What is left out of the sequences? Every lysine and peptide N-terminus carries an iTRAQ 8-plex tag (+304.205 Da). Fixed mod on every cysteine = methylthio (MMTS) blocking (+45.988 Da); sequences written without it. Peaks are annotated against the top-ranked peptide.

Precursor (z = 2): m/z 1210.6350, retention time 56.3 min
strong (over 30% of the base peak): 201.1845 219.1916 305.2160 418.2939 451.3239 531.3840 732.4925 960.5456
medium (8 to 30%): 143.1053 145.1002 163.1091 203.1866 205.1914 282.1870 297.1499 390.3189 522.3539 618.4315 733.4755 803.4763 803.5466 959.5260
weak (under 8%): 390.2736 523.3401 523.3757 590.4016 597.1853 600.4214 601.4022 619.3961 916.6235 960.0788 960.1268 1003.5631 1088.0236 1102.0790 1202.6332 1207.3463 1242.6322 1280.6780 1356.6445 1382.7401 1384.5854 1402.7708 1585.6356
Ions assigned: 732.4925: y4 | 418.2939: b1 | 531.3840: b2 | 451.3239: y1 | 522.3539: y2 | 916.6235: y6 | 1280.6780: y9
Suggested sequence: IISNASCTTNCLAPLAK, probability 90%
Chemical formula: C88[13C]14H178N26[15N]2O30S4 | Calculated mass: 2419.2557 Da | Source protein: Glyceraldehyde-3-phosphate dehydrogenase (GAPDH, P04406) | Position in protein: 146-162 | Precursor neutral mass: 2419.255 Da | Order not shown by the fragments: S3-T8, T9-C11, L12-A13, P14-L15

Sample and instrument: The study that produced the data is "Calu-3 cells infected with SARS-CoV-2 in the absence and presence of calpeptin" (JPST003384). Sample organism: Homo sapiens. Conditions of this sample: strain: Calu-3; material: cells. Protease for the digest: trypsin. Acquisition was done on TripleTOF 5600.